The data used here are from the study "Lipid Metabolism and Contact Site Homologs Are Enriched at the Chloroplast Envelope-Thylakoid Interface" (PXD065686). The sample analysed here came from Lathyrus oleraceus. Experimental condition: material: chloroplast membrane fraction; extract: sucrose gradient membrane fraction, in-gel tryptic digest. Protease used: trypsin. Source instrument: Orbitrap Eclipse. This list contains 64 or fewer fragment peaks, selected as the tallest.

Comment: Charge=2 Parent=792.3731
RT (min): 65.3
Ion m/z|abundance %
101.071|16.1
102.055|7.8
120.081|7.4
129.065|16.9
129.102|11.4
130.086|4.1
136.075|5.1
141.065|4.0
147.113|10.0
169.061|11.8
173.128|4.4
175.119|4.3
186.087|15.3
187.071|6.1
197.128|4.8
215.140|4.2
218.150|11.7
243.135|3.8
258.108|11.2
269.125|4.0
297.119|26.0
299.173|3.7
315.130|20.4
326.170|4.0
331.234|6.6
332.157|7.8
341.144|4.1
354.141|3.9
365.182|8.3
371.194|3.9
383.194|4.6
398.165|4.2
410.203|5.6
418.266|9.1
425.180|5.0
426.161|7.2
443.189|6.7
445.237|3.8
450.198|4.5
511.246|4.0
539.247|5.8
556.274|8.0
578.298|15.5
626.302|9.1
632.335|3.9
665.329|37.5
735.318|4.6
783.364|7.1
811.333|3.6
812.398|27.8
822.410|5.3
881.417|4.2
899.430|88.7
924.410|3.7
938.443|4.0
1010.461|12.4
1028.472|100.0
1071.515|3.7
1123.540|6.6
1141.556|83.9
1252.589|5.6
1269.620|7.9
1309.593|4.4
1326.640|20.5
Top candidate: GAEGQLESFSC(+57.02)SLAK - near certain, 99%
Mods: carbamidomethylation on C11 | Chemical formula: C66H106N18O25S | Monoisotopic mass: 1582.7297 Da | Precursor error: +1.2 ppm | Matched intensity: 85% | Source protein: Thioredoxin domain-containing protein (KIW84_011276, A0A9D5BEL6) | Residues: 153-167
Peaks accounted for: 1028.472 [y9], 899.430 [y8], 1141.556 [y10], 665.329 [y6], 812.398 [y7], 297.119 [b4-H2O], 1326.640 [y12], 315.130 [b4], 129.065 [b2], 101.071 [a2], 578.298 [y5], 186.087 [GQ internal], 1010.461 [y9-H2O], 169.061 [EG-H2O internal], 218.150 [y2], 129.102 [y1-H2O], 258.108 [b3], 147.113 [y1], 418.266 [y4], 626.302 [y11-H2O²⁺], 556.274 [b6], 1269.620 [y11], 102.055 [imm(E)], 120.081 [imm(F)], 426.161 [b5-NH3], 783.364 [precursor-H2O²⁺], 443.189 [b5], 1123.540 [y10-H2O], 331.234 [y3], 187.071 [EG internal], 539.247 [b6-NH3], 1252.589 [y11-NH3], 425.180 [b5-H2O], 881.417 [y8-H2O], 215.140 [LE-CO internal], 130.086 [y1-NH3], 371.194 [QLE internal], 243.135 [LE internal], 299.173 [GQL internal]